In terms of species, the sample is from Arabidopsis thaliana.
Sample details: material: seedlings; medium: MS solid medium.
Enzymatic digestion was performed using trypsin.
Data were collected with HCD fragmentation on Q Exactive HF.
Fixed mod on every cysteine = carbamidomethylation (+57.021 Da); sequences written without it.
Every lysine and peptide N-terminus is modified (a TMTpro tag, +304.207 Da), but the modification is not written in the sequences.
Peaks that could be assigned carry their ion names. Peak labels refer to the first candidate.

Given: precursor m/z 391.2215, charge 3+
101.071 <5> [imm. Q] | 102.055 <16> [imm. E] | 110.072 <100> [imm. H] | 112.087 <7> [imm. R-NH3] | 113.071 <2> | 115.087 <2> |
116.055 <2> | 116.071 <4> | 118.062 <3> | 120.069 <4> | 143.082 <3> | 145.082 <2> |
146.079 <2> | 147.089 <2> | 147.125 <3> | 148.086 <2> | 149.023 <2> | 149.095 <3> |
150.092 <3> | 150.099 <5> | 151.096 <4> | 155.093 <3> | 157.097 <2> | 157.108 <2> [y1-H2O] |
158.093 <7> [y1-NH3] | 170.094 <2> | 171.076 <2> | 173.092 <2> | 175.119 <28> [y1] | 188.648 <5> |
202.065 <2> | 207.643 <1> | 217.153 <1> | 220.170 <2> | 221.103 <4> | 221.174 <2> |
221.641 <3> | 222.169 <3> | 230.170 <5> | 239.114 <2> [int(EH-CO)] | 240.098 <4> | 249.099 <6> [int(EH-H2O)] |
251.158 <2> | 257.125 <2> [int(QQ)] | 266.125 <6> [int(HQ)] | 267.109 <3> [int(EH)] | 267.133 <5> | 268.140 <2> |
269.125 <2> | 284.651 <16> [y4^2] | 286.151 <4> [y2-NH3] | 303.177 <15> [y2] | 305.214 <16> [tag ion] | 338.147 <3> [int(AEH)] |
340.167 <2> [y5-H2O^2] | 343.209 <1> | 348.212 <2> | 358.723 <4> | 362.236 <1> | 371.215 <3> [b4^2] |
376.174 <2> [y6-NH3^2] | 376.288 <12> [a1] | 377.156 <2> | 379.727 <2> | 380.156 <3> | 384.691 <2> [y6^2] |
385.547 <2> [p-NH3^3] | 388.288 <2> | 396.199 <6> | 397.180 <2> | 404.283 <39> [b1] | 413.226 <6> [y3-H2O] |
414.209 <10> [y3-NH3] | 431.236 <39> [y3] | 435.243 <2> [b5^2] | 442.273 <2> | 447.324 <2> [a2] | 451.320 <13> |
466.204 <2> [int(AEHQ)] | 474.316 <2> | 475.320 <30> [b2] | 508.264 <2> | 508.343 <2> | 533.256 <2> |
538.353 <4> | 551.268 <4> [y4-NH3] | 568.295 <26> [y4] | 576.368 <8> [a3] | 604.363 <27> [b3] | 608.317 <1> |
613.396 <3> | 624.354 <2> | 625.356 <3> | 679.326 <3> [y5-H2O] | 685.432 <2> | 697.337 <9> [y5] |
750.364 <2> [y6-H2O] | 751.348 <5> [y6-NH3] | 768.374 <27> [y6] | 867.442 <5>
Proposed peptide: VAEHQQR - 99%
Modified residues: only the fixed ones | Chemical formula: C43[13C]7H83N15[15N]2O15 | Monoisotopic mass: 1170.6430 Da | Precursor mass error: -0.3 ppm | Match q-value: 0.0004